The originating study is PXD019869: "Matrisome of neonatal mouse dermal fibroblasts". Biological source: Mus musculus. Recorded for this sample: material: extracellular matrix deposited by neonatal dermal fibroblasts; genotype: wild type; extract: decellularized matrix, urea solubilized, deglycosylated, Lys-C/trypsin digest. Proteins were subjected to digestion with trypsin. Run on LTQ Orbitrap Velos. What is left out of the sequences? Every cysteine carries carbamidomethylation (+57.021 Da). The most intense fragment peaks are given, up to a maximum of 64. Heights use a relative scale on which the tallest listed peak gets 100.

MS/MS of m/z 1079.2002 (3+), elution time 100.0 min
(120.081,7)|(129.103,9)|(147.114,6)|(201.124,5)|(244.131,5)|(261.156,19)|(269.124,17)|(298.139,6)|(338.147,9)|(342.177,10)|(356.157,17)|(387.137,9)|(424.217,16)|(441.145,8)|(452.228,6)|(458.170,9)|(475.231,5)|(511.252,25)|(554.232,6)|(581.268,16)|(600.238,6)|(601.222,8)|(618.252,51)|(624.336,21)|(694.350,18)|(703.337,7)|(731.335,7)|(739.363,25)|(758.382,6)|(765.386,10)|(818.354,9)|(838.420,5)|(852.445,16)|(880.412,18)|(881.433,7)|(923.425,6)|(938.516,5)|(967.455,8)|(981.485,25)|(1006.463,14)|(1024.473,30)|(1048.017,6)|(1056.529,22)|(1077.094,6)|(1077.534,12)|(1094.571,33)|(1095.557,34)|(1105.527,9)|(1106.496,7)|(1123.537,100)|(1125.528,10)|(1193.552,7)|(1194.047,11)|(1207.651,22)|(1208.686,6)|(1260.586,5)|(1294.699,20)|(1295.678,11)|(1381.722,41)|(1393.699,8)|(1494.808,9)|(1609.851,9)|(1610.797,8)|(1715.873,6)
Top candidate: LSHNELADSGVPGNSFN(deam)ISSLLELDLSYNK isolated at M+1
Estimated probability: 60%
Could also be: LSHNELADSGVPGN(deam)SFNISSLLELDLSYNK isolated at M+1 (confidence 25%)
From protein: Lumican (Lum, P51885)
Matched peaks for the leading candidate: 147.11 = y_1+ | 261.16 = y_2+ | 424.22 = y_3+ | 511.25 = y_4+ | 624.34 = y_5+ | 739.36 = y_6+ | 852.45 = y_7+ | 981.49 = y_8+ | 1094.57 = y_9+ | 1207.65 = y_10+ | 1294.70 = y_11+ | 1381.72 = y_12+ | 1494.81 = y_13+ | 1609.85 = y_14+ | 1056.53 = y_19++ | 201.12 = b_2+ | 452.23 = b_4+ | 581.27 = b_5+ | 694.35 = b_6+ | 765.39 = b_7+ | 880.41 = b_8+ | 967.46 = b_9+ | 1024.47 = b_10+ | 1123.54 = b_11+ | 129.10 = y_1-H2O+ | 244.13 = y_2-NH3+ | 1077.53 = y_9-NH3+ | 1048.02 = y_19-NH3++ | 475.23 = b_9-H2O++ | 1006.46 = b_10-H2O+ | 1105.53 = b_11-H2O+ | 1106.50 = b_11-NH3+ | 1260.59 = b_13-NH3+ | 731.34 = b_15-NH3++ | 269.12 = internal-PGN | 356.16 = internal-PGNS | 618.25 = internal-PGNSFN(deam) | 120.08 = immonium F